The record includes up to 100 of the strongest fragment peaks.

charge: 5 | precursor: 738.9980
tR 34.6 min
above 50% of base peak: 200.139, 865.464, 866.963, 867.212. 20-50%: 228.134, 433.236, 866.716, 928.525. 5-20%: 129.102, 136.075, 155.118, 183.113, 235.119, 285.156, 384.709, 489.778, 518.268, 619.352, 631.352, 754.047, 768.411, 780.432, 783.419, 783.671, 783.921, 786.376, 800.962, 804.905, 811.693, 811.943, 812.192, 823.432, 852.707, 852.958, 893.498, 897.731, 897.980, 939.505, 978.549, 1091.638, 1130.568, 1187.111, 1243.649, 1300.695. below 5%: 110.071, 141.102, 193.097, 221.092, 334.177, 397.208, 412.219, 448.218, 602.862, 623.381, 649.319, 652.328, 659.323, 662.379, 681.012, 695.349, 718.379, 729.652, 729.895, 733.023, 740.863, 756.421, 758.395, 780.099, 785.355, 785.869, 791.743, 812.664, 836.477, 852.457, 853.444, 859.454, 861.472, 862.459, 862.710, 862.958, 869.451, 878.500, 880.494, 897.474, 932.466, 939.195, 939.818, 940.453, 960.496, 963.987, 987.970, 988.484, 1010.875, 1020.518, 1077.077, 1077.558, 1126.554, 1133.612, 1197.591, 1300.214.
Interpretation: NIGYLTDVHPKDAPGEKPSAPIADLILPHLGANTR (confidence 0.99)
Mods: none
Precursor mass error: +0.2 ppm
Matched intensity: 47%
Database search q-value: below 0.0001
Precursor neutral mass: 3689.954 Da
Order not shown by the fragments: N1-I2, L5-H9, P10-D12, P14-K17, P18-S19, P21-D24, G31-R35
Peak identities: 518.268 -> y(5) | 631.352 -> y(6) | 768.411 -> y(7) | 384.709 -> y(7)²⁺ | 865.464 -> y(8) | 433.236 -> y(8)²⁺ | 978.549 -> y(9) | 489.778 -> y(9)²⁺ | 1091.638 -> y(10) | 602.862 -> y(11)²⁺ | 800.962 -> y(15)²⁺ | 836.477 -> y(16)²⁺ | 928.525 -> y(18)²⁺ | 619.352 -> y(18)³⁺ | 756.421 -> y(22)³⁺ | 780.099 -> y(23)³⁺ | 893.498 -> y(26)³⁺ | 228.134 -> b(2) | 285.156 -> b(3) | 448.218 -> b(4) | 200.139 -> a(2) | 193.097 -> int GY-CO | 221.092 -> int GY | 235.119 -> int HP | 334.177 -> int IGY | 397.208 -> int PIAD | 412.219 -> int PKDA | 110.071 -> imm H | 136.075 -> imm Y | 780.432 -> y(23)³⁺ isotope

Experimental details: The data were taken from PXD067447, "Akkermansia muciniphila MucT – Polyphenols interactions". Species: Akkermansia muciniphila ATCC BAA-835. Sample conditions: strain: MucT (ATCC BAA-835); material: cells; medium: basal medium; treatment: vehicle control; time: 21 h. Protease used: trypsin. Acquired on Orbitrap Exploris 480 with HCD.